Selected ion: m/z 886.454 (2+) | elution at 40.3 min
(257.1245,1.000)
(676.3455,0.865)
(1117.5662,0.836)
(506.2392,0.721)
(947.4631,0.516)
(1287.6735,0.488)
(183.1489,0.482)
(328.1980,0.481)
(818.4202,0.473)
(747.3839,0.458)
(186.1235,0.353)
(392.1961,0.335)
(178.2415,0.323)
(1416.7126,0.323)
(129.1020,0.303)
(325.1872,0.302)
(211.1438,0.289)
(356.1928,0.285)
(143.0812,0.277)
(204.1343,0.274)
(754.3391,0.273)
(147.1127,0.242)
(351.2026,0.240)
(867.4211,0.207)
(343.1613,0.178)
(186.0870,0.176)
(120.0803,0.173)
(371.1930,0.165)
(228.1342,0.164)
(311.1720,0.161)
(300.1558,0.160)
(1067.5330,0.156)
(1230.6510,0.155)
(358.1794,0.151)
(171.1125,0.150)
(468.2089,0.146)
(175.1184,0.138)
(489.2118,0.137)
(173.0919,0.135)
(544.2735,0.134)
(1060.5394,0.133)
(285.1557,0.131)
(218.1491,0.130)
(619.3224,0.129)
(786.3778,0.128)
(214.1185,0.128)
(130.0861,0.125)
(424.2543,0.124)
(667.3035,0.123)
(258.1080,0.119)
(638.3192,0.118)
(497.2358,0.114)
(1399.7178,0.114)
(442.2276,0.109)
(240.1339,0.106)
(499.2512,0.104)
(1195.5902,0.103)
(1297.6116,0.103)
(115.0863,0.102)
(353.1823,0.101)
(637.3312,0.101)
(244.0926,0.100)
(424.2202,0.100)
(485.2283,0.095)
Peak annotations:
147.1127 y1+ +K
218.1491 y2+ +A
392.1961 y3+ +C[Propionamide]
506.2392 y4+ +N
619.3224 y5+ +I
676.3455 y6+ +G
747.3839 y7+ +A
818.4202 y8+ +A
947.4631 y9+ +E
1060.5394 y10+ +L
1117.5662 y11+ +G
1230.6510 y12+ +L
1287.6735 y13+ +G
1416.7126 y14+ +E
143.0812 b2+ +AA
257.1245 b3+ +N
356.1928 b4+ +V
129.1020 y1-H2O+
130.0861 y1-NH3+
489.2118 y4-NH3+
468.2089 b5-NH3+
637.3312 b7-H2O+
638.3192 b7-NH3+
115.0863 a2+
328.1980 a4+
171.1125 int GL
186.0870 int AN
186.1235 int NV-CO
214.1185 int NV
228.1342 int IN
285.1557 int ANV
300.1558 int EGL
343.1613 int NVE
371.1930 int GLEA
Best candidate: AANVEGLGLEAAGINC[Propionamide]AK - 90%
Mods: propionamide on C16 | Theoretical neutral mass: 1770.8934 Da | Stretches of unproven order: none

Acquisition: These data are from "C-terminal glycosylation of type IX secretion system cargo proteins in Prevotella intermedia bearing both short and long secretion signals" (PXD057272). Source species: Prevotella intermedia ATCC 25611 = DSM 20706. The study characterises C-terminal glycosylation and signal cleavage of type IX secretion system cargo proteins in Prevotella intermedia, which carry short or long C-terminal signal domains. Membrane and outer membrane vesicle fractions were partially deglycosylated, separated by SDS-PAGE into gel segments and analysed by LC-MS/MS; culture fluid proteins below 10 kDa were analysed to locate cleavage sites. The sample: strain: ATCC 25611; medium: brain-heart infusion and tryptic soy broth with hemin, vitamin K and cysteine; time: 24 h growth. The peptides come from proteins digested with trypsin. MS used: Orbitrap Fusion Lumos.